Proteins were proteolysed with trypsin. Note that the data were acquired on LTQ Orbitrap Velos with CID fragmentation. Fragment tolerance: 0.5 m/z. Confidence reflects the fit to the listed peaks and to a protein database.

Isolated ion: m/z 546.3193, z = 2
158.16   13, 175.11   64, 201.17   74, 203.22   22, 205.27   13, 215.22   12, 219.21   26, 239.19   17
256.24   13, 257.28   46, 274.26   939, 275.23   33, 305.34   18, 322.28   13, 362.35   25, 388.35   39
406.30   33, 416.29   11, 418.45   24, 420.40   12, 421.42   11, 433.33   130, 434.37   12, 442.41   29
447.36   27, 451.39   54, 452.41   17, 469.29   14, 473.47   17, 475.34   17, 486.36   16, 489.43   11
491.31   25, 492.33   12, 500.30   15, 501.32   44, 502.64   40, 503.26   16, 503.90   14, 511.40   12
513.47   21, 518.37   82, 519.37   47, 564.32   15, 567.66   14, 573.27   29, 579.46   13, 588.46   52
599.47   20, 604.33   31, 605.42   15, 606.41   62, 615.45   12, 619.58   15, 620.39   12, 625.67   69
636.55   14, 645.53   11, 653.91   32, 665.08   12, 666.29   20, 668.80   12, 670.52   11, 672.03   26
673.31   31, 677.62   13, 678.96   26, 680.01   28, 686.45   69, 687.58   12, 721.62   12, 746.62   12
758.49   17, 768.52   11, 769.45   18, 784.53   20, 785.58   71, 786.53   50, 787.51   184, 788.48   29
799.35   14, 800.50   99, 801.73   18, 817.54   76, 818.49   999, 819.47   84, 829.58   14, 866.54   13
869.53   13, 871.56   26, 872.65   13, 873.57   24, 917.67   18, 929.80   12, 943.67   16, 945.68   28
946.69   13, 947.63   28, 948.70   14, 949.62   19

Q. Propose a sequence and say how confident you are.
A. (itraq8)-TISPDVR
Posterior probability: 98%

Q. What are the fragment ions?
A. 818.49 is b5 | 274.26 is y2 | 800.50 is b5-18 | 819.47 is b5 isotope | 686.45 is y6 | 175.11 is y1 | 606.41 is b3 | 588.46 is b3-18 | 519.37 is b2 | 257.28 is y2-17 | 501.32 is b2-18 | 406.30 is b1 | 573.27 is y5 | 491.31 is a2 | 687.58 is y6 isotope

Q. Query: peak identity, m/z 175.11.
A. Assignment for m/z 175.11: y1, i.e. the last residue (R), charge 1+.

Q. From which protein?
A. Fibronectin (Fn1, P04937, Rattus norvegicus), residues 1950 to 1956.

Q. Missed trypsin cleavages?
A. There are none.